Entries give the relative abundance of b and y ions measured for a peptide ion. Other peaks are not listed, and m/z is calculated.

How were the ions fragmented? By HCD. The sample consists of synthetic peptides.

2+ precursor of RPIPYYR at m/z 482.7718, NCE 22
(175.119,45) y1,(254.161,3) b2,(367.245,26) b3
(598.298,14) y4,(627.361,14) b5,(790.425,47) b6
(808.435,100) y6

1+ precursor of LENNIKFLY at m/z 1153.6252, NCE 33
(243.134,20) b2,(295.165,3) y2,(357.177,21) b3
(442.234,3) y3,(471.220,100) b4,(570.329,51) y4
(584.304,64) b5,(683.413,5) y5,(712.399,8) b6
(859.467,60) b7,(911.499,2) y7,(972.551,28) b8

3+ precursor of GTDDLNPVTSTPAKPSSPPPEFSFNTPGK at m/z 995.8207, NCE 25
(147.113,1) y1,(159.076,2) b2,(274.103,1) b3
(301.187,9) y3,(389.130,7) b4,(402.235,2) y4
(502.214,12) b5,(516.278,1) y5,(562.275,1) y10^2+
(610.801,6) y11^2+,(616.257,16) b6,(659.327,31) y12^2+
(663.346,1) y6,(702.843,2) y13^2+,(713.310,1) b7
(750.378,2) y7,(791.391,1) b16^2+,(794.886,5) y15^2+
(812.378,4) b8,(834.907,1) b17^2+,(858.933,3) y16^2+
(883.434,1) b18^2+,(894.452,1) y17^2+,(897.446,2) y8
(913.426,3) b9,(931.960,1) b19^2+,(942.978,23) y18^2+
(993.502,9) y19^2+,(1000.458,2) b10,(1026.489,1) y9
(1037.018,13) y20^2+,(1045.008,1) b21^2+,(1087.542,20) y21^2+
(1101.506,3) b11,(1123.542,5) y10,(1137.076,5) y22^2+
(1185.602,100) y23^2+,(1220.595,9) y11,(1242.624,24) y24^2+
(1269.596,1) b13,(1299.166,3) y25^2+,(1317.647,10) y12
(1356.679,1) y26^2+,(1397.691,1) b14,(1404.679,1) y13
(1414.193,1) y27^2+,(1491.711,1) y14,(1588.764,10) y15
(1668.807,4) b17,(1716.859,1) y16,(1884.949,1) y18

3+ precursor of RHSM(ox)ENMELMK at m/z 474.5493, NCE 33
(147.113,100) y1,(147.587,14) b2^2+,(191.103,26) b3^2+
(264.621,22) b4^2+,(278.153,36) y2,(294.167,38) b2
(329.142,20) b5^2+,(381.199,29) b3,(386.164,58) b6^2+
(391.237,22) y3,(451.684,15) b7^2+,(516.205,20) b8^2+
(520.280,19) y4,(528.235,11) b4,(651.320,27) y5
(765.363,18) y6,(771.320,26) b6,(894.406,15) y7
(902.361,9) b7,(1031.403,12) b8

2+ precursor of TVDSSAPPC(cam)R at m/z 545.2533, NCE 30
(175.119,4) y1,(201.123,47) b2,(316.150,15) b3
(403.182,3) b4,(432.202,5) y3,(529.255,88) y4
(561.251,7) b6,(600.292,31) y5,(658.304,3) b7
(687.324,19) y6,(774.356,26) y7,(889.383,100) y8

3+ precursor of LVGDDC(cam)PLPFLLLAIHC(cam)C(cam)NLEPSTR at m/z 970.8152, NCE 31
(175.119,3) y1,(213.160,27) b2,(270.181,6) b3
(385.208,5) b4,(460.251,30) y4,(500.235,8) b5
(589.294,6) y5,(637.274,8) y10^2+,(660.266,6) b6
(693.816,2) y11^2+,(702.378,2) y6,(729.335,7) y12^2+
(757.319,3) b7,(785.877,8) y13^2+,(816.421,4) y7
(842.419,11) y14^2+,(870.403,3) b8,(898.961,7) y15^2+
(976.452,7) y8,(1021.022,100) y17^2+,(1077.564,10) y18^2+
(1126.090,84) y19^2+,(1136.482,15) y9,(1206.105,17) y20^2+
(1263.619,10) y21^2+,(1273.541,31) y10,(1321.132,6) y22^2+
(1349.643,39) y23^2+,(1386.625,14) y11,(1457.662,17) y12
(1570.746,11) y13,(1683.831,5) y14

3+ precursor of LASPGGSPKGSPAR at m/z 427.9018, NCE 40
(175.119,51) y1,(185.128,51) b2,(308.182,13) y6^2+
(343.209,20) y3,(356.709,42) y7^2+,(400.225,9) y8^2+
(428.735,7) y9^2+,(430.241,10) y4,(457.246,51) y10^2+
(487.262,87) y5,(505.773,78) y11^2+,(549.289,27) y12^2+
(554.293,12) b13^2+,(615.357,18) y6,(712.410,100) y7
(799.442,9) y8,(856.464,15) y9,(913.485,49) y10
(1010.538,8) y11

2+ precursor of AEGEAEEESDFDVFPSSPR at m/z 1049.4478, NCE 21
(175.119,1) y1,(201.087,2) b2,(258.108,3) b3
(272.172,9) y2,(359.204,5) y3,(387.151,5) b4
(446.236,3) y4,(458.188,3) b5,(543.289,100) y5
(587.231,7) b6,(690.357,46) y6,(716.273,7) b7
(789.425,6) y7,(845.316,8) b8,(856.376,1) y15^2+
(904.452,8) y8,(920.897,1) y16^2+,(932.348,3) b9
(949.408,3) y17^2+,(1013.929,1) y18^2+,(1047.375,5) b10
(1051.521,6) y9,(1166.548,5) y10,(1194.443,4) b11
(1253.580,11) y11,(1309.470,5) b12,(1382.622,8) y12
(1408.539,16) b13,(1511.665,7) y13,(1555.607,20) b14
(1640.708,3) y14,(1652.660,1) b15,(1711.745,3) y15
(1739.692,1) b16,(1826.724,1) b17,(1897.809,1) y17

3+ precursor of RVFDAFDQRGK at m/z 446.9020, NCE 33
(147.113,2) y1,(204.134,2) y2,(244.651,7) y4^2+
(256.177,8) b2,(259.640,1) b4^2+,(295.158,1) b5^2+
(302.164,4) y5^2+,(360.235,3) y3,(375.698,9) y6^2+
(403.245,11) b3,(411.217,5) y7^2+,(488.294,45) y4
(518.272,100) b4,(542.265,1) y9^2+,(568.286,3) b9^2+
(589.309,53) b5,(596.797,1) b10^2+,(603.321,45) y5
(736.378,3) b6,(750.389,13) y6,(821.426,3) y7
(851.405,7) b7,(936.453,1) y8,(979.463,1) b8
(1083.522,1) y9

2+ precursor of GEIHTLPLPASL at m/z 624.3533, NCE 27
(110.071,1) H immonium,(132.102,8) y1,(219.134,51) y2
(290.171,2) y3,(300.155,1) b3,(374.703,6) b7^2+
(387.224,91) y4,(431.245,4) b8^2+,(437.214,6) b4
(479.771,28) b9^2+,(500.308,1) y5,(515.290,11) b10^2+
(538.262,12) b5,(558.806,8) b11^2+,(597.361,7) y6
(651.346,39) b6,(748.399,9) b7,(861.483,100) b8
(958.536,1) b9,(1029.573,28) b10,(1116.605,5) b11